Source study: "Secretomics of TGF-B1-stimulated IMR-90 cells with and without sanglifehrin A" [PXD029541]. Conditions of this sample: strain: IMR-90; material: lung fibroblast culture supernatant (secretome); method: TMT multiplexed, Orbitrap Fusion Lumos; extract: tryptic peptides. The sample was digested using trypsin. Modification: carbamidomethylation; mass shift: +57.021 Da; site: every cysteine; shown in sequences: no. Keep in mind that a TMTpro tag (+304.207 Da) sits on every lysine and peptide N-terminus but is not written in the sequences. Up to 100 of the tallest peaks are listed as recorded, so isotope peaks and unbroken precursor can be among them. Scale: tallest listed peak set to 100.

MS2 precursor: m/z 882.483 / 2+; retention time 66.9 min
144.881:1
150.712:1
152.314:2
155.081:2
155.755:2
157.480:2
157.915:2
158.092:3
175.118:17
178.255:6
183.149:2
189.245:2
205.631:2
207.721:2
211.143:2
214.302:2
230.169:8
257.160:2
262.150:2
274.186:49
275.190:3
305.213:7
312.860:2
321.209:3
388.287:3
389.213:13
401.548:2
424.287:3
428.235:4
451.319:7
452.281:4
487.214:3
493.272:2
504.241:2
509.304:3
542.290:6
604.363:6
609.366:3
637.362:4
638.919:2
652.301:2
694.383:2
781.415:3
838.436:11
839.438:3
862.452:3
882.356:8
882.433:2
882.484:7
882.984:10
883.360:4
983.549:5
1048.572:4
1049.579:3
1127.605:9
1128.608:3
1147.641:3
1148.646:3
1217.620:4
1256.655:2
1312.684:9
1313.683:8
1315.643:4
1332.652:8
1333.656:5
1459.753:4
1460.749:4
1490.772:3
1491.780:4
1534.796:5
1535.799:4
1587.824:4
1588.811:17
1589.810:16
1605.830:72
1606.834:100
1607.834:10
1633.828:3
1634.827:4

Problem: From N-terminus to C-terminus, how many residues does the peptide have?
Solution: Length: 14 residues.

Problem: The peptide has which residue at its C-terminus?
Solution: Arginine, symbol R.

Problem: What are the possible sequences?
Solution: FGQGSGPIVLDDVR
Assignment confidence: 99%

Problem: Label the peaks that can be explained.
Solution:
m/z 175.118: y1+
m/z 274.186: y2+
m/z 389.213: y3+
m/z 504.241: y4+
m/z 983.549: y9+
m/z 1127.605: y11+
m/z 1312.684: y13+
m/z 452.281: b1+
m/z 509.304: b2+
m/z 637.362: b3+
m/z 694.383: b4+
m/z 781.415: b5+
m/z 838.436: b6+
m/z 1048.572: b8+
m/z 1147.641: b9+
m/z 1490.772: b12+
m/z 158.092: y1-NH3+
m/z 257.160: y2-NH3+
m/z 487.214: y4-NH3+
m/z 424.287: a1+
m/z 609.366: a3+
m/z 882.484: precursor++
m/z 305.213: intact tag
m/z 275.190: y2+ 13C
m/z 839.438: b6+ 13C
m/z 882.984: precursor++ 13C
m/z 1049.579: b8+ 13C
m/z 1128.608: y11+ 13C
m/z 1148.646: b9+ 13C
m/z 1313.683: y13+ 13C
m/z 1491.780: b12+ 13C